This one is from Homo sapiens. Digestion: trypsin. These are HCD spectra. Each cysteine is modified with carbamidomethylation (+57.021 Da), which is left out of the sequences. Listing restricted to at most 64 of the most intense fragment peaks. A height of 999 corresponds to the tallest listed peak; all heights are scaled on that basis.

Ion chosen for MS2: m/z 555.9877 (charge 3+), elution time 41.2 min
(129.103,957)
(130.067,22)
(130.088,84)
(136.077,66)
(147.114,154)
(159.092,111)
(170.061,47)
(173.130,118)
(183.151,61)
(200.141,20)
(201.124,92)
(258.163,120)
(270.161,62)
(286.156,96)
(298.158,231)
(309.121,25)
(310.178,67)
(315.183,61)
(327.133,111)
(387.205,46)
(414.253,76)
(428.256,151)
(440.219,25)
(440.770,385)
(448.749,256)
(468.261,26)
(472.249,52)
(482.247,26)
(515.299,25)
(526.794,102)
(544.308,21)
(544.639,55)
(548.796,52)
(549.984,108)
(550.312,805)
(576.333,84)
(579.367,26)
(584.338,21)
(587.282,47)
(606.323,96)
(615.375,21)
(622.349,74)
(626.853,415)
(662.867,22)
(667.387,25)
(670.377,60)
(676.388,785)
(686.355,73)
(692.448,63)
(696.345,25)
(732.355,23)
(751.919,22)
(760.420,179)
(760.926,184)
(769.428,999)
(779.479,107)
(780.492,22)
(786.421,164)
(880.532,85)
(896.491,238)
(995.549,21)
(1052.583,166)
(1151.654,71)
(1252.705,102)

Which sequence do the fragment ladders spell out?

The uncharged mass of the precursor at m/z 555.9877 (3+) is 1664.941 Da.

y series read C-terminus first; origin at water plus a proton (19.018):
y1 147.114: +128.096 = K
y2 310.178: +163.064 = Y
y4 579.367: +269.189 = perhaps L/I + R (order unknown)
y5 692.448: +113.081 = L/I
y6 779.479: +87.031 = S
y7 880.532: +101.053 = T
y8 995.549: +115.017 = D
y9 1052.583: +57.034 = G
y10 1151.654: +99.071 = V
y11 1252.705: +101.051 = T
From the final y ion to the whole peptide (MH+): 413.24 = residues left unassigned

b ladder, read from the N-terminal end, beginning with a proton (1.007):
b2 315.183: +314.176 = perhaps K + W (order unknown)
b3 414.253: +99.070 = V
b4 515.299: +101.046 = T
b? 786.421: +271.122 = perhaps D + R (order unknown)

Partial sequence: [314.176 Da]VTVGDTSL[269.189 Da]YK. L is written for L/I.

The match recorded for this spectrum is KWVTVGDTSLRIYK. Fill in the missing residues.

Gap 314.176 -> KW (314.174)
Gap 269.189 -> RI (269.185)
Its calculated mass is 1664.925 Da, and the precursor gives 1664.941.

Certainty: 0.99
Assignments:
129.103: y1-H2O
130.088: y1-NH3
136.077: immonium Y
147.114: y1
159.092: immonium W
173.130: int VT-CO
201.124: int VT
258.163: int WV-CO
286.156: int WV
298.158: b2-NH3
310.178: y2
315.183: b2
387.205: int WVT
414.253: b3
440.770: y7²⁺
515.299: b4
526.794: y9²⁺
549.984: prec-H2O³⁺
550.312: prec-NH3³⁺
576.333: y10²⁺
579.367: y4
622.349: b11²⁺
626.853: y11²⁺
667.387: y12-H2O²⁺
670.377: b12-NH3²⁺
676.388: y12²⁺
692.448: y5
760.420: b13²⁺
760.926: b13²⁺ isotope
769.428: y13²⁺
779.479: y6
786.421: b7
880.532: y7
995.549: y8
1052.583: y9
1151.654: y10
1252.705: y11